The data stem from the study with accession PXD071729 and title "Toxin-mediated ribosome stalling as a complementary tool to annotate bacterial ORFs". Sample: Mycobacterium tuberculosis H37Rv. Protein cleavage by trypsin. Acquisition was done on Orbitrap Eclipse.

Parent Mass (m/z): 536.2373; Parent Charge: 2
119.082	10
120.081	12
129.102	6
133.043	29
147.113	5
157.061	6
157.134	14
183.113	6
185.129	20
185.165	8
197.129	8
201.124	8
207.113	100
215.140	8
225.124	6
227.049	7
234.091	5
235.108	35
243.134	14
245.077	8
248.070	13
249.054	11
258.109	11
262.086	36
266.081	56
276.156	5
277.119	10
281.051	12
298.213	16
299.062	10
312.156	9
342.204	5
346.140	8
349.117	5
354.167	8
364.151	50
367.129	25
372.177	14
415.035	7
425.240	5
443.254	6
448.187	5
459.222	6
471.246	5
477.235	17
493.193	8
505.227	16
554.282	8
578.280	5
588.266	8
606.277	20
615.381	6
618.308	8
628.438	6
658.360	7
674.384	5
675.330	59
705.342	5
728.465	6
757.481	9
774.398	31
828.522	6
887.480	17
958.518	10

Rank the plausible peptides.
SFEIEVTC[Carbamidomethyl]S (confidence 0.99)

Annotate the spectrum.
y2	266.081
y3	367.129
b2	235.108
b3	364.151
b4	477.235
b5	606.277
b6	705.342
y2-H2O	248.070
y3-H2O	349.117
y4-H2O	448.187
b3-H2O	346.140
b4-H2O	459.222
b5-H2O	588.266
a2	207.113
a5	578.280
internal-VT-H2O	183.113
internal-VT	201.124
internal-EI-CO	215.140
internal-EI-H2O	225.124
internal-TC[Carbamidomethyl]-CO	234.091
internal-EI	243.134
internal-TC[Carbamidomethyl]	262.086
internal-FE	277.119
internal-IEV	342.204
internal-EIE-H2O	354.167
internal-EIE	372.177
internal-EIEV	471.246
imm F	120.081
imm C(cam)	133.043
Further peaks fit a co-eluting peptide: LALVGLGGDEK (2+, m/z 536.31): y1 147.113, b2 185.129, y2 276.156, b3 298.213, y5 505.227, y6 618.308, y7 675.330, y8 774.398, y9 887.480, y10 958.518